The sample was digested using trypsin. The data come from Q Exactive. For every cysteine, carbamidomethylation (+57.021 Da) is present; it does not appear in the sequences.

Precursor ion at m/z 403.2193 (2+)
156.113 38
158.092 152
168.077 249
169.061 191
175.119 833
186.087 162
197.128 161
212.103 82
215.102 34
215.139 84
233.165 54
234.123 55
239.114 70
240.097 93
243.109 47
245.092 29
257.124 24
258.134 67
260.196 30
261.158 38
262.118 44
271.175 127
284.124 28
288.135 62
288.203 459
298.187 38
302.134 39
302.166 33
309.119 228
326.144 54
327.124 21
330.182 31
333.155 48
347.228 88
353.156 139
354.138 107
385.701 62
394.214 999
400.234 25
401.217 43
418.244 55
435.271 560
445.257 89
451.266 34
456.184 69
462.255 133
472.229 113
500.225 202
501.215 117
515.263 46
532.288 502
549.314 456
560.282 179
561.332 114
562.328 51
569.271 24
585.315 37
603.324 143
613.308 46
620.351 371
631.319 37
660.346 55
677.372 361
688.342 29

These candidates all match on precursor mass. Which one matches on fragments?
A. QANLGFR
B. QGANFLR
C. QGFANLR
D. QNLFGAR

The peptide is QGANFLR (B).

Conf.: high
Fragment annotation: {"394.21": "precursor-H2O++", "175.12": "y1+", "435.27": "y3+", "532.29": "y4-NH3+", "288.20": "y2+", "549.31": "y4+", "620.35": "y5+", "677.37": "y6+", "168.08": "b2-H2O+", "500.23": "b5-H2O+", "169.06": "b2-NH3+", "186.09": "b2+", "158.09": "a2+", "603.32": "y5-NH3+", "353.16": "b4-H2O+", "271.18": "y2-NH3+", "354.14": "b4-NH3+", "240.10": "b3-NH3+", "239.11": "b3-H2O+", "234.12": "internal NF-CO", "660.35": "y6-NH3+", "418.24": "y3-NH3+", "233.17": "internal FL-CO", "333.16": "internal ANF", "243.11": "internal GAN", "613.31": "b6-H2O+", "262.12": "internal NF", "261.16": "internal FL", "631.32": "b6+", "302.17": "y5-NH3++", "257.12": "b3+"}